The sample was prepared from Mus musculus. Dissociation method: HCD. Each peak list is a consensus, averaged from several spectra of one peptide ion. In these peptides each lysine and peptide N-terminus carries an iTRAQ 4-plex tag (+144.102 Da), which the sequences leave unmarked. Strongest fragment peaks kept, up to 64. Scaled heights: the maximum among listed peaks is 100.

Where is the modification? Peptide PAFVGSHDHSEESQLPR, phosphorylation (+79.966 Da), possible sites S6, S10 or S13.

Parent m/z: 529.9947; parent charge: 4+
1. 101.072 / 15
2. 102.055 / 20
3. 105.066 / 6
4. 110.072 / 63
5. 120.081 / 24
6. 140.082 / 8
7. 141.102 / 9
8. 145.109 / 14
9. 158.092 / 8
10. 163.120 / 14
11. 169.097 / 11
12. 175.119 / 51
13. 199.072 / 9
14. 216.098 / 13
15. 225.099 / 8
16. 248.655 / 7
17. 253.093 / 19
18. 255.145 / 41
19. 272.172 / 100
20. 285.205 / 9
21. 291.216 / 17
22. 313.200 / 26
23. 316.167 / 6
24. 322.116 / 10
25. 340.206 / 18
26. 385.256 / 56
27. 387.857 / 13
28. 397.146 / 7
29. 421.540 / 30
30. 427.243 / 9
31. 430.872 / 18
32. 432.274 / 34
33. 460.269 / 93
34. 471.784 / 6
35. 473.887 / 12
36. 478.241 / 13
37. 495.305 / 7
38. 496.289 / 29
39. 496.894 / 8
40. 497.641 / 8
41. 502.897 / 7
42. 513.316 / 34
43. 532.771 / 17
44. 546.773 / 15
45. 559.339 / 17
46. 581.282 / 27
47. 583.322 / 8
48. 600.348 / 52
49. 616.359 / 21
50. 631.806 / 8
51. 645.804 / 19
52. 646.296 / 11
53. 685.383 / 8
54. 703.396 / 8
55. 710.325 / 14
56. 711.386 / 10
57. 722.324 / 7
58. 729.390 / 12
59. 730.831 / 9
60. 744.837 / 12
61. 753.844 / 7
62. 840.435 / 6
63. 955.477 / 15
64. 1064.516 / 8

The modification lies on S10, hence PAFVGSHDHS[+79.9663]EESQLPR. Looking at y5 at 600.348 and y6 at 729.390, the match is with S10, not with S13. ion(s): b8++ at 478.241, b9++ at 546.773 and b8 at 955.477 | fits: S10 | does not fit: S6.

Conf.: 99%
Fragment ions: 101.072: imm(Q) | 102.055: imm(E) | 110.072: imm(H) | 120.081: imm(F) | 145.109: whole tag | 158.092: y1-NH3 | 175.119: y1 | 216.098: internal SQ | 225.099: internal SH | 253.093: internal HD | 255.145: y2-NH3 | 272.172: y2 | 285.205: a2 | 313.200: b2 | 385.256: y3 | 397.146: internal GSHD | 432.274: a3 | 460.269: b3 | 478.241: b8++ | 495.305: y4-H2O | 496.289: y4-NH3 | 513.316: y4 | 546.773: b9++ | 559.339: b4 | 581.282: b10-H3PO4++ | 583.322: y5-NH3 | 600.348: y5 | 616.359: b5 | 645.804: b11-H3PO4++ | 646.296: b11-H3PO4++ M+1 | 685.383: b6-H2O | 703.396: b6 | 710.325: b12-H3PO4++ | 711.386: y6-H2O | 729.390: y6 | 730.831: y13-H3PO4++ | 753.844: b13-H3PO4++ | 955.477: b8 | 1064.516: y9-H3PO4